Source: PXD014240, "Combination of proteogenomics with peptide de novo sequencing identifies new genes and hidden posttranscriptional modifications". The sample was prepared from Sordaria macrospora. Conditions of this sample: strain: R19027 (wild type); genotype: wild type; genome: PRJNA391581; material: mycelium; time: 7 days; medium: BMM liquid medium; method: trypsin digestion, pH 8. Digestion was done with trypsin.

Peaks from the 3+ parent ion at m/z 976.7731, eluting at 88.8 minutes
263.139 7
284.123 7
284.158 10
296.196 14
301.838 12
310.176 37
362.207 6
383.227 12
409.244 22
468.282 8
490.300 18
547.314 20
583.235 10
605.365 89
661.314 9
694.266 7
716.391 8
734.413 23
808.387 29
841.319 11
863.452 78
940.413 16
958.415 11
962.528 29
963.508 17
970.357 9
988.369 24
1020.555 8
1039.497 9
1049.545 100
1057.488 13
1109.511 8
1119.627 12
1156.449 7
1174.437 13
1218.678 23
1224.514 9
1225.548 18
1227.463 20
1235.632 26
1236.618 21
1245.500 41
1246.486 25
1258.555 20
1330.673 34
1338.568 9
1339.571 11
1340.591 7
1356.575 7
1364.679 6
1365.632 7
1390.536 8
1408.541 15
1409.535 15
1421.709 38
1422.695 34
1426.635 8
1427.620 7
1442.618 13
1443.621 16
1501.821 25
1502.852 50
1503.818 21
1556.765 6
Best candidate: ETGPDTEEEWAYVGEWSVEEPVVYK
Conf.: 99%
Other possibilities: none found
PTMs: none
Molecular formula: C133H186N28O47
Calculated mass: 2927.3025 Da
Error: -1.7 ppm
Explained intensity: 54%
Backbone bonds with an ion: 14 of 24
Protein match: Calcium-binding protein cnx1 (SMACR_04852, A0A8S8ZU24)
Position in protein: 80-104
Neutral mass: 2927.297 Da
Order not fixed by the main ion series: E1-E9, P21-V22, Y24-K25
Explained peaks:
mz,ion
263.139,int. YV
296.196,int. PVV
310.176,y2
362.207,int. VVY
409.244,y3
490.300,y4-H2O
583.235,b6-H2O
605.365,y5
716.391,y6-H2O
734.413,y6
841.319,b8-H2O
863.452,y7
962.528,y8
970.357,b9-H2O
988.369,b9
1049.545,y9
1156.449,b10-H2O
1174.437,b10
1227.463,b11-H2O
1235.632,y10
1245.500,b11
1340.591,y23-H2O++
1364.679,y11
1390.536,b12-H2O
1408.541,b12
1409.535,b12 13C
1421.709,y12